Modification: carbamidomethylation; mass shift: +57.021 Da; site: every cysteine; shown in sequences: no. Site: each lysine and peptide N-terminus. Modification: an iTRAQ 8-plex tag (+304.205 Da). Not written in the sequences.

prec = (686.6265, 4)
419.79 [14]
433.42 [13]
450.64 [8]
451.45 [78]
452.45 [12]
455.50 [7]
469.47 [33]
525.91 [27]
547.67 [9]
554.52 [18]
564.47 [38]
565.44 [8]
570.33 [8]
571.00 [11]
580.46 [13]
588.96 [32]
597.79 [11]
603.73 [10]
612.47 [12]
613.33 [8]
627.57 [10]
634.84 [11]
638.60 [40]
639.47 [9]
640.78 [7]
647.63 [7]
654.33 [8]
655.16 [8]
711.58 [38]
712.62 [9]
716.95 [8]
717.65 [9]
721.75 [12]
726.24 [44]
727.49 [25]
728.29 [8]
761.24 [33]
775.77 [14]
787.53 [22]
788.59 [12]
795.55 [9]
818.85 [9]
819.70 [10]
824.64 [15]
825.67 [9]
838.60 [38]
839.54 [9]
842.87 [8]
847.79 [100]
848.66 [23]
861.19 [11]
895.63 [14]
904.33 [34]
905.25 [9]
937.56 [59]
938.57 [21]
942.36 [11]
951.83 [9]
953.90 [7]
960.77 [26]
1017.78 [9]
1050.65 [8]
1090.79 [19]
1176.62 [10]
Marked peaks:
847.79 → y13²⁺
451.45 → y1
937.56 → b5
726.24 → y10²⁺
638.60 → b9-H2O²⁺
564.47 → y2
838.60 → b4
711.58 → y3
904.33 → y14²⁺
761.24 → b11²⁺
469.47 → b5²⁺
960.77 → b15²⁺
938.57 → b5 isotope
1090.79 → b17²⁺
824.64 → y4
775.77 → y11²⁺
895.63 → y5
433.42 → b1
580.46 → b2
452.45 → y1 isotope
612.47 → y8²⁺
861.19 → b13²⁺
839.54 → b4 isotope
712.62 → y3 isotope
565.44 → y2 isotope
1050.65 → b6
953.90 → y15²⁺
647.63 → b9²⁺
Suggested sequence: QM(ox)EEVLGSVQVEAQALM(ox)LK (almost certain, 99%)
Modifications: oxidation on M2 and oxidation on M17
Calculated monoisotopic mass: 2742.4757 Da
Error: +0.4 ppm
Intensity explained: 64%
Bonds covered: 14 of 18
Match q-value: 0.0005
Measured neutral mass: 2742.477 Da

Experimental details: Sample from Rattus rattus. Sample conditions: material: INS-1E insulinoma cells; strain: INS-1E. Digestion of the proteins employed trypsin. Mass spectrometer LTQ Orbitrap Velos, fragmentation CID. Fragment tolerance: 0.5 m/z.